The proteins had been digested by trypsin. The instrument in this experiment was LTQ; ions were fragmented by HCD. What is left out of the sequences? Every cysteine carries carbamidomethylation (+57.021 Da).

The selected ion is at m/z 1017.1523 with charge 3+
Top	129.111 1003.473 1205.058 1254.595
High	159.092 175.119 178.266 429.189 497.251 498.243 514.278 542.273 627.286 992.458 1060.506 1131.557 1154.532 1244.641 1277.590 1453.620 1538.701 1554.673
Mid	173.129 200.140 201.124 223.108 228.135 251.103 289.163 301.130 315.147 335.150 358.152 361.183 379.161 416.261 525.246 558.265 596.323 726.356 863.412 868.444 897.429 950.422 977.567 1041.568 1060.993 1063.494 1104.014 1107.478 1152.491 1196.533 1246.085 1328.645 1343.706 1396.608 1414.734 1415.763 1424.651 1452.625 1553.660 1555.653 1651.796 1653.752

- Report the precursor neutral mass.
  Result 3048.435 Da; calc: (m/z − 1.00728) × 3.

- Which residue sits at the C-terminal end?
  The residue is arginine (R).

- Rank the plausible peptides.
  AGWNIVTTSNPDAALNFGLDEHVEHGER
Conf.: high, 99%

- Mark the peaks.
  175.119 is y1, 361.183 is y3, 498.243 is y4, 627.286 is y5, 726.356 is y6, 863.412 is y7, 992.458 is y8, 1107.478 is y9, 1277.590 is y11, 1424.651 is y12, 1538.701 is y13, 1651.796 is y14, 897.429 is y16++, 1003.473 is y18++, 1104.014 is y20++, 1154.532 is y21++, 1205.058 is y22++, 1254.595 is y23++, 315.147 is b3, 429.189 is b4, 542.273 is b5, 1246.085 is y23-NH3++, 525.246 is b5-NH3, 514.278 is a5, 173.129 is int VT-CO, 200.140 is int NI-CO, 201.124 is int VT, 228.135 is int NI, 301.130 is int WN, 358.152 is int GWN, 159.092 is immonium W

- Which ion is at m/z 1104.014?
  m/z 1104.014 is identified as y20++, representing the last 20 residues (SNPDAALNFGLDEHVEHGER), charge 2+.

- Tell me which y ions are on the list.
  y1, y3, y4, y5, y6, y7, y8, y9, y11, y12, y13, y14, y16, y18, y20, y21, y22 and y23.

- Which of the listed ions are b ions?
  b3, b4 and b5.